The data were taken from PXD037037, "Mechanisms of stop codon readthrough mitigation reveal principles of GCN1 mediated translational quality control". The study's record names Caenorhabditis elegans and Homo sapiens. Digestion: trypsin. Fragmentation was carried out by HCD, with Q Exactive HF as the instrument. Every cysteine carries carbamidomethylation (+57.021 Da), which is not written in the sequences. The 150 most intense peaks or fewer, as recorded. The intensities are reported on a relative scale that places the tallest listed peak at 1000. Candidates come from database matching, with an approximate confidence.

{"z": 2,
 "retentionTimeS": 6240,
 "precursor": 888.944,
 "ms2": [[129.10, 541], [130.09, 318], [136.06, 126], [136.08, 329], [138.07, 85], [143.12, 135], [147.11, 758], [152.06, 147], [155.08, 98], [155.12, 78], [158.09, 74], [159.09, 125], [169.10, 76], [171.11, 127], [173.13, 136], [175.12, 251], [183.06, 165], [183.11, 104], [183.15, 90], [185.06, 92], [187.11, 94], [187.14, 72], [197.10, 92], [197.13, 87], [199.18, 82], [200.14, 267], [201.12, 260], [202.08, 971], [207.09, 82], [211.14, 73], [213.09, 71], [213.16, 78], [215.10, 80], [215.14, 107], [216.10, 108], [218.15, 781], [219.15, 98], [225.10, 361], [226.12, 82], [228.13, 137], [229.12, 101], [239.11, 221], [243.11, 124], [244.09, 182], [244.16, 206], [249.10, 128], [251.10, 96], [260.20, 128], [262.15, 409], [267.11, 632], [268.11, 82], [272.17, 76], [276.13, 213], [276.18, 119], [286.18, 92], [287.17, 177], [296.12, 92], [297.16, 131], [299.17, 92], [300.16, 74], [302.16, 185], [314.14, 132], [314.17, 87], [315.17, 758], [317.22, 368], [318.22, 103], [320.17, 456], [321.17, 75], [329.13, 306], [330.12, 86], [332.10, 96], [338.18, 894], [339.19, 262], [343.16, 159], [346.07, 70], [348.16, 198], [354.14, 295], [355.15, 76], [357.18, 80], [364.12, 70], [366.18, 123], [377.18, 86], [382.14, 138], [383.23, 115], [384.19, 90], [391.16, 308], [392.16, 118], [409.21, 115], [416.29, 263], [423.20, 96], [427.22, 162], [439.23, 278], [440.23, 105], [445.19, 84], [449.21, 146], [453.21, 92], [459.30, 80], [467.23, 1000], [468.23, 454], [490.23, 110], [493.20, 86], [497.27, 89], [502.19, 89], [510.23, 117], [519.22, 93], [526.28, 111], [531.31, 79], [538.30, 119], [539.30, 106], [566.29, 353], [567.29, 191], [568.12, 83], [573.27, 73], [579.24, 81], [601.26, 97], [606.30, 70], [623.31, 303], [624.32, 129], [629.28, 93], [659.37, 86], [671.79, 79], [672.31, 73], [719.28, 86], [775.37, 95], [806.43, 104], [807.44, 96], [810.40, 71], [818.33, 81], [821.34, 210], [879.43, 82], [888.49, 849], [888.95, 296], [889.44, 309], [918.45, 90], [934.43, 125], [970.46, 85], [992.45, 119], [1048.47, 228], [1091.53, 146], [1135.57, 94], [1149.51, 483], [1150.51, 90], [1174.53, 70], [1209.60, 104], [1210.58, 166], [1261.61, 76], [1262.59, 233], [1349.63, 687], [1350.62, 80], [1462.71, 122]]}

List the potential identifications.
SNLISITNIQNSDDSR
Estimated confidence: 0.99

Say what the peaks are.
202.08 (b2) | 315.17 (b3) | 1349.63 (y12) | 1149.51 (y10) | 262.15 (y2) | 175.12 (y1) | 1262.59 (y11) | 1048.47 (y9) | 821.34 (y7) | 287.17 (a3) | 297.16 (b3-18) | 934.43 (y8) | 1462.71 (y13) | 185.06 (b2-17) | 1150.51 (y10 13C) | 497.27 (b5-18) | 377.18 (y3) | 579.24 (y5) | 158.09 (y1-17)

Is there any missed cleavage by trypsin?
No site was missed.

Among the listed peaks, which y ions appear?
y1, y2, y3, y5, y7, y8, y9, y10, y11, y12 and y13.